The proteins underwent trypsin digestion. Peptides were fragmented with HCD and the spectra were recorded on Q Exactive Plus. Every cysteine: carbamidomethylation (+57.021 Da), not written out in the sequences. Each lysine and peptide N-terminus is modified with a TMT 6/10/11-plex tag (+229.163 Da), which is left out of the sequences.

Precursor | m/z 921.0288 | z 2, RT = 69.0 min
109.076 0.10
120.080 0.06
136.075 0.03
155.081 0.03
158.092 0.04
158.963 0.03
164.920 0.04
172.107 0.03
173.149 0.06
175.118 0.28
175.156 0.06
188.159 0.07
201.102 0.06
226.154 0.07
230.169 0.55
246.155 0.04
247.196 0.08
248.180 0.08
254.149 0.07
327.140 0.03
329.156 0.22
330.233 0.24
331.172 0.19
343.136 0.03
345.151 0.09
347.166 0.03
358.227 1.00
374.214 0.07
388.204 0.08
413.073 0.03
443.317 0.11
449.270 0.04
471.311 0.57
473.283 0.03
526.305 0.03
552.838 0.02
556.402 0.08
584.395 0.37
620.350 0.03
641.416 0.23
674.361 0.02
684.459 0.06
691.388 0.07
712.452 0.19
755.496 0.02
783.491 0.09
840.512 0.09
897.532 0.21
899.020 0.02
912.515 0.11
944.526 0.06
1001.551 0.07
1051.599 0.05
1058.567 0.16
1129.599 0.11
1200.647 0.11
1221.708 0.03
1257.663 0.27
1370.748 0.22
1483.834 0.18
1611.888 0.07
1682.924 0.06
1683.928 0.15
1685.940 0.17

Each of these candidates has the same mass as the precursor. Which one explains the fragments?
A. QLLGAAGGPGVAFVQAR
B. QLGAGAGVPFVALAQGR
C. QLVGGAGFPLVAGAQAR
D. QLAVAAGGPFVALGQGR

QLLGAAGGPGVAFVQAR, labeled A.

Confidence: 0.99
Fragment annotation: 120.080 F immonium | 155.081 int. GP | 158.092 y1-NH3+ | 175.118 y1+ | 230.169 intact tag | 246.155 y2+ | 254.149 int. PGV | 330.233 a1+ | 358.227 b1+ | 374.214 y3+ | 443.317 a2+ | 471.311 b2+ | 473.283 y4+ | 556.402 a3+ | 584.395 b3+ | 620.350 y5+ | 641.416 b4+ | 674.361 y6-NH3+ | 684.459 a5+ | 691.388 y6+ | 712.452 b5+ | 755.496 a6+ | 783.491 b6+ | 840.512 b7+ | 897.532 b8+ | 912.515 p-NH3++ | 944.526 y9+ | 1001.551 y10+ | 1051.599 b10+ | 1058.567 y11+ | 1129.599 y12+ | 1200.647 y13+ | 1221.708 b12+ | 1257.663 y14+ | 1370.748 y15+ | 1483.834 y16+